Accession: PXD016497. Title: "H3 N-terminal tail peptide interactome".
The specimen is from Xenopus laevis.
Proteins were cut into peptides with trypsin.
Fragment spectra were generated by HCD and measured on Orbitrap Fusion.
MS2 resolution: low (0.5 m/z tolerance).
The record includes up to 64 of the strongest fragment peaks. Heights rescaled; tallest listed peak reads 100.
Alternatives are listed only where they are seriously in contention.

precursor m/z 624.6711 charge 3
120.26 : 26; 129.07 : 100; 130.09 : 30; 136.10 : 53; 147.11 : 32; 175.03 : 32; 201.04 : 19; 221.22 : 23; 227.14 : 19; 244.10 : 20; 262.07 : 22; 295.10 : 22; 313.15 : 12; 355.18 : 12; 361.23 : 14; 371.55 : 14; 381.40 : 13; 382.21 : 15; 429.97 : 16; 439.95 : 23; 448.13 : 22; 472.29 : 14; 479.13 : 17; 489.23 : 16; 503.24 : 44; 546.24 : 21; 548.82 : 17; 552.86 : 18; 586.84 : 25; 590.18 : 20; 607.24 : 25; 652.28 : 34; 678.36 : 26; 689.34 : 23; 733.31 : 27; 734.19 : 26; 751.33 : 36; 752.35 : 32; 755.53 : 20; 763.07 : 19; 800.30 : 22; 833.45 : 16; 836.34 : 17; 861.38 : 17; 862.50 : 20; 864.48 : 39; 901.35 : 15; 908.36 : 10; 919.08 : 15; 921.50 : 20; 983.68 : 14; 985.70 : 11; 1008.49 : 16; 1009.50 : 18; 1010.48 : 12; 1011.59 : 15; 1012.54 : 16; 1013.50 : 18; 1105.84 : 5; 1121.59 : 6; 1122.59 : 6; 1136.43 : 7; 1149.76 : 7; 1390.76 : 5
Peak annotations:
  129.07 y1-H2O
  147.11 y1
  227.14 b2-NH3
  244.10 b2
  262.07 y2
  361.23 y3
  448.13 b4 or y4
  652.28 b6
  733.31 y7
  751.33 b7
  861.38 y8
  864.48 b8
  1008.49 y9
  1011.59 b9
  1121.59 y10
  1122.59 b10-NH3
Best candidate: SRGFGFVLFKDAVSVDK [99%]
Monoisotopic mass: 1870.9941 Da
Precursor error: -1.4 ppm
Intensity explained: 32%
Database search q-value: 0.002
Neutral mass: 1870.991 Da
Order taken from the database: S1-R2, G3-F6, D11-S14